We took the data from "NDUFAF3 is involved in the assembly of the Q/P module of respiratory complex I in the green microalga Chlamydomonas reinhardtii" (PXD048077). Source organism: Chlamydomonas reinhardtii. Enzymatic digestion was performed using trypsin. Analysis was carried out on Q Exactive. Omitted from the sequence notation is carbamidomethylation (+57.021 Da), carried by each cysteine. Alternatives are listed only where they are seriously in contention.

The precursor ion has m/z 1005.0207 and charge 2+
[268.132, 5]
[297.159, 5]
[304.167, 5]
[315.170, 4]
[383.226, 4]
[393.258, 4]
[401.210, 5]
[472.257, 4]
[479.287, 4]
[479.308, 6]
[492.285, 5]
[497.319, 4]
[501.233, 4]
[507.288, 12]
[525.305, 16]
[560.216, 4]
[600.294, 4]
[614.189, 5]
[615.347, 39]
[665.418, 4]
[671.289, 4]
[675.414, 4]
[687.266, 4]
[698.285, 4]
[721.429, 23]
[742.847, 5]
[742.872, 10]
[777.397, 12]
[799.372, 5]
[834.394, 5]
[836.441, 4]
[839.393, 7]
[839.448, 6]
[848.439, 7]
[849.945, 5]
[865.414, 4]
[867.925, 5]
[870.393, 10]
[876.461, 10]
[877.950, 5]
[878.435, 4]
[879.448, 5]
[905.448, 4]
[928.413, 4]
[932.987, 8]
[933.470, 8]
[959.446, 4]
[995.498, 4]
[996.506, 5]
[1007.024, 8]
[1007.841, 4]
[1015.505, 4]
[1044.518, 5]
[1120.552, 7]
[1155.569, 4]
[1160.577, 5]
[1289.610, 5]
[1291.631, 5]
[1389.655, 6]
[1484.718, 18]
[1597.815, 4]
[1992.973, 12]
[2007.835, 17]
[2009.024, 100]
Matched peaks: 304.17 (y2 +ER) | 615.35 (y5 +PTL) | 1484.72 (y13) | 742.87 (y13 2+) | 1597.82 (y14 +L) | 876.46 (y16 2+ +GP) | 932.99 (y17 2+ +L) | 315.17 (b4) | 525.31 (b6 +PL) | 721.43 (b8 +PV) | 836.44 (b9 +D) | 1155.57 (y10-H2O) | 867.93 (y16-NH3 2+) | 297.16 (b4-H2O) | 507.29 (b6-H2O) | 996.51 (p-NH3 2+) | 2009.02 (p)
Candidates: {"SGLGPLPVDSQVEDPTLER": "99%"}
Modified residues: none | Chemical formula: C86H141N23O32 | Monoisotopic mass: 2008.0113 Da | Precursor mass error: +7.7 ppm | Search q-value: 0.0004 | Source protein: Uncharacterized protein (CHLRE_02g115250v5, A0A2K3E392) | Species: Chlamydomonas reinhardtii | Measured neutral mass: 2008.027 Da | Order taken from the database: S1-G2, P7-V8, S10-D14, P15-L17, E18-R19